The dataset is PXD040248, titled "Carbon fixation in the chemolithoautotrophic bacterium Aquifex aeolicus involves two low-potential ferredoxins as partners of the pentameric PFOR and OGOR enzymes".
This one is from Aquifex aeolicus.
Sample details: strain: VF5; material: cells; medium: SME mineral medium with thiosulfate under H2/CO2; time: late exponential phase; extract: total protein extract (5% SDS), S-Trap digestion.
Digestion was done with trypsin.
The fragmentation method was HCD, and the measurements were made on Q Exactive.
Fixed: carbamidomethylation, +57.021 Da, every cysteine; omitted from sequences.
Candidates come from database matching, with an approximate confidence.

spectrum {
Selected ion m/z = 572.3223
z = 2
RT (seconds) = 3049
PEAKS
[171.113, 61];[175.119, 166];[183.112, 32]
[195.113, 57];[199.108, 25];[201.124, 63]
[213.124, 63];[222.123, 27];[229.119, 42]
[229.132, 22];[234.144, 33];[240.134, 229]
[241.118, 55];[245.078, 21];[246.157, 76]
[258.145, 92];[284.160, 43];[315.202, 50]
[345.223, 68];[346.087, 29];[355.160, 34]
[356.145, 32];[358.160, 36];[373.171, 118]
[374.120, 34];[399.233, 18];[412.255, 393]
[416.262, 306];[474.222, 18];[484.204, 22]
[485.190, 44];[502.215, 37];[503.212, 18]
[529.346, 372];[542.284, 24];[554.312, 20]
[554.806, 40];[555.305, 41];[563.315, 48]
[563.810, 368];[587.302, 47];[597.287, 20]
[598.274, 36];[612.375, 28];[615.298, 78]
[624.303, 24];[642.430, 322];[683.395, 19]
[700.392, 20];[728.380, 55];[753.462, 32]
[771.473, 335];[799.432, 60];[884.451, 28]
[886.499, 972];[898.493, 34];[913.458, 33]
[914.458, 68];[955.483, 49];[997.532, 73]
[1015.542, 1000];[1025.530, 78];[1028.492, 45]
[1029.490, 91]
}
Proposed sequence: KEDELIAVAR
Estimated confidence: 0.99
Other contenders: nothing close
Modifications: none; Elemental formula: C49H86N14O17; Theoretical neutral mass: 1142.6295 Da; Precursor error: +0.4 ppm; Bond coverage: 9 of 9; Taxon: Aquifex aeolicus; Measured neutral mass: 1142.630 Da
Annotated peaks:
- 175.119: y1
- 246.157: y2
- 345.223: y3
- 416.262: y4
- 529.346: y5
- 642.430: y6
- 771.473: y7
- 886.499: y8
- 1015.542: y9
- 258.145: b2
- 373.171: b3
- 502.215: b4
- 615.298: b5
- 728.380: b6
- 898.493: b8
- 229.132: y2-NH3
- 399.233: y4-NH3
- 753.462: y7-H2O
- 997.532: y9-H2O
- 240.134: b2-H2O
- 241.118: b2-NH3
- 355.160: b3-H2O
- 356.145: b3-NH3
- 484.204: b4-H2O
- 485.190: b4-NH3
- 597.287: b5-H2O
- 598.274: b5-NH3
- 474.222: a4
- 587.302: a5
- 700.392: a6
- 563.315: parent-H2O²⁺
- 563.810: parent-NH3²⁺
- 171.113: int. AV
- 245.078: int. ED
- 358.160: int. DEL
- 374.120: int. EDE
Further peaks fit a co-eluting peptide: IDDDASIPPAK, charge 2, m/z 571.29; its peaks: b2 229.119, y3 315.202, y4 412.255, y6 612.375, y9 913.458, y10 1028.492